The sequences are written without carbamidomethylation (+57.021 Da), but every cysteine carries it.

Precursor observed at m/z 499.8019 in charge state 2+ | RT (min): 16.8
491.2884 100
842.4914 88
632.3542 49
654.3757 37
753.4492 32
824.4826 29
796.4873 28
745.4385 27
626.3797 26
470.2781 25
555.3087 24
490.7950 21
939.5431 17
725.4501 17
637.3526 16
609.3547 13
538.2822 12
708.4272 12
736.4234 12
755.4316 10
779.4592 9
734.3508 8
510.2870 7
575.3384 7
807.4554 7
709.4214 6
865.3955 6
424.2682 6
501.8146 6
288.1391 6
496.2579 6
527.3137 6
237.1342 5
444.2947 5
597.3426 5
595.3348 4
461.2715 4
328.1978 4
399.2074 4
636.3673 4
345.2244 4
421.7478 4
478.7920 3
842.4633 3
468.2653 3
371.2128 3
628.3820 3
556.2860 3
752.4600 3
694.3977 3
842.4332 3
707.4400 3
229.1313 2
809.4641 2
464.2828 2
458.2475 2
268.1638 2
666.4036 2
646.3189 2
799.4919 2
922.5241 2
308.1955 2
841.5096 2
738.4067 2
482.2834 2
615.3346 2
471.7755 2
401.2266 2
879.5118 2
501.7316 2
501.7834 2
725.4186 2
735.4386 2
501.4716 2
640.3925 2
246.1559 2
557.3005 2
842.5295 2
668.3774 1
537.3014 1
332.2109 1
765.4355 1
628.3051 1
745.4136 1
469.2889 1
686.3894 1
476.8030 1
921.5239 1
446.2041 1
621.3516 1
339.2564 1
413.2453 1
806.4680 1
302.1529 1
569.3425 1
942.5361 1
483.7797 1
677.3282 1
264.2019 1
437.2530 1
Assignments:
y2 +AR: 246.16
y3 +V: 345.22
y4 +V: 444.29
y5 +M: 575.34
y6 +G: 632.35
y7 +I: 745.44
y8 +P: 842.49
y8^2+: 421.75
b4: 424.27
b5 +M: 555.31
b6 +V: 654.38
b7 +V: 753.45
b8 +A: 824.48
y2-NH3: 229.13
y3-NH3: 328.20
y6-NH3: 615.33
b2-NH3: 237.13
b5-H2O: 537.30
b5-NH3: 538.28
b6-H2O: 636.37
b6-NH3: 637.35
b7-H2O: 735.44
b7-NH3: 736.42
b8-H2O: 806.47
b8-NH3: 807.46
a5: 527.31
a6: 626.38
a7: 725.45
a8: 796.49
prec-H2O^2+: 490.80
prec-NH3^2+: 491.29
internal-PIG: 268.16
internal-GMV: 288.14
internal-IGM: 302.15
internal-PIGM: 399.21
internal-PIGMVV: 597.34
Ranked matches:
  RPIGMVVAR: 99%
Calculated monoisotopic mass: 997.5855 Da
Bond coverage: 8 of 8
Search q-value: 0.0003
Order not shown by the fragments: none

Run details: Sample source (organism): Adineta vaga. Conditions of this sample: material: whole animal soluble protein extract. Proteolysis was carried out with trypsin. Instrument: timsTOF Pro.